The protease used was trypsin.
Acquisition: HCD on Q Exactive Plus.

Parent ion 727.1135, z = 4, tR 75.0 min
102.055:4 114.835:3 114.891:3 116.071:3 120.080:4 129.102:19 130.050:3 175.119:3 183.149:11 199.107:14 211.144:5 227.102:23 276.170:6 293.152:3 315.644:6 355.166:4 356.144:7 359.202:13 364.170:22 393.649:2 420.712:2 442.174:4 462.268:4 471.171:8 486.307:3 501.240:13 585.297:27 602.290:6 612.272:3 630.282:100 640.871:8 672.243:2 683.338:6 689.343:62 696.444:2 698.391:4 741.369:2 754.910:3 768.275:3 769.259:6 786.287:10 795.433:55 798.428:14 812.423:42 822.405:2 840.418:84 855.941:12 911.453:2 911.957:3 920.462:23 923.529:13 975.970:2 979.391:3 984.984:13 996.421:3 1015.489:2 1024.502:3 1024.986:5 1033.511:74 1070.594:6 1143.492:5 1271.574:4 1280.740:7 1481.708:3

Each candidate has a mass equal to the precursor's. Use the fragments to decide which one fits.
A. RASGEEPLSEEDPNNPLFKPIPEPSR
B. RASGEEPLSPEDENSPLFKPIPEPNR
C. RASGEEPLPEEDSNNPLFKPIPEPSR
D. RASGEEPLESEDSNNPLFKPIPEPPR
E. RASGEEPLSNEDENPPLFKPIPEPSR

Best fit: C
The counts of b and y ions that match are 20 for A, 11 for B, 23 for C, 9 for D and 19 for E.

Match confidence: 0.99
Peaks accounted for:
imm(E)	102.055
imm(F)	120.080
y1	175.119
internal PL-28	183.149
internal EP-28	199.107
internal PL	211.144
internal EP	227.102
internal FK	276.170
y5^2+	293.152
b6^2+	315.644
internal EEP	356.144
y3	359.202
b7^2+	364.170
b8^2+	420.712
y8^2+	462.268
internal PEED	471.171
internal PLFK	486.307
b5	501.240
y5	585.297
a6	602.290
b6-18	612.272
b6	630.282
y11^2+	640.871
internal PEEDSN	672.243
y18^3+	689.343
internal PLFKPI	696.444
y13^2+	754.910
y7	795.433
y14^2+	798.428
a8	812.423
b8-18	822.405
b8	840.418
y15^2+	855.941
y16-18^2+	911.453
y16-17^2+	911.957
y16^2+	920.462
y8	923.529
y17-18^2+	975.970
y17^2+	984.984
y18-18^2+	1024.502
y18^2+	1033.511
y9	1070.594
y11	1280.740